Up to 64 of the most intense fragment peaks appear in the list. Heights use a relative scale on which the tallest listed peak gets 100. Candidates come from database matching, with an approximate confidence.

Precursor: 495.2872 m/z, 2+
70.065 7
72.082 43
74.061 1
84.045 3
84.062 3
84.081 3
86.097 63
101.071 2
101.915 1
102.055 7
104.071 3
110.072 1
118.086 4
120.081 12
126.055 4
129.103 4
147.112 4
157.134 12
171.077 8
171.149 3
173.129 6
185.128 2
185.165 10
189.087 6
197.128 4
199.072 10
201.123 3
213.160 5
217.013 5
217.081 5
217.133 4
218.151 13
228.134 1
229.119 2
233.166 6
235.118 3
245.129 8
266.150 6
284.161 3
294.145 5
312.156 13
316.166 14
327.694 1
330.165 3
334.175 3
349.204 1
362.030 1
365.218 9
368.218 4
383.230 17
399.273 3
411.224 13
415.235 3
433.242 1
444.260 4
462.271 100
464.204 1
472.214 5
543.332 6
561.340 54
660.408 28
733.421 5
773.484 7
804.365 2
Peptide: ESLVVPFAK
Certainty: very high
Modified residues: none
Molecular formula: C47H76N10O13
Error: +0.5 ppm
Intensity explained: 78%
Bond coverage: 7 of 8
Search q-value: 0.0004
Protein match: E3 ISG15--protein ligase HERC5 (HERC5, Q9UII4)
Order not fixed by the main ion series: E1-S2
Explained peaks:
mz,ion
70.065,Imm-P
72.082,Imm-V
84.045,Imm-E-H2O
84.081,Imm-K-NH3
86.097,Imm-L/I
102.055,a1
120.081,Imm-F
129.103,y1-H2O
147.112,y1
185.165,int. LV-CO
189.087,a2
197.128,int. VP
199.072,b2-H2O
201.123,y2-NH3
213.160,int. LV
217.081,b2
217.133,int. PF-CO
218.151,y2
245.129,int. PF
312.156,b3-H2O
316.166,int. PFA
330.165,b3
365.218,y3
411.224,b4-H2O
415.235,int. VPFA
444.260,y4-H2O
462.271,y4
561.340,y5
660.408,y6
773.484,y7

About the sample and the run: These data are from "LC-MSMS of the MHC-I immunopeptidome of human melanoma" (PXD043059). Organism: Homo sapiens. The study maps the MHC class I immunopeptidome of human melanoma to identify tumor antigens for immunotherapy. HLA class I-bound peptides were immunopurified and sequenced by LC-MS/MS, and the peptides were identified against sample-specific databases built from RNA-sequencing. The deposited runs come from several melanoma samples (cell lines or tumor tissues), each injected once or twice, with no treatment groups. Conditions of this sample: extract: MHC class I immunoprecipitated peptides. The peptides were analyzed without enzymatic digestion. Source instrument: orbitrap.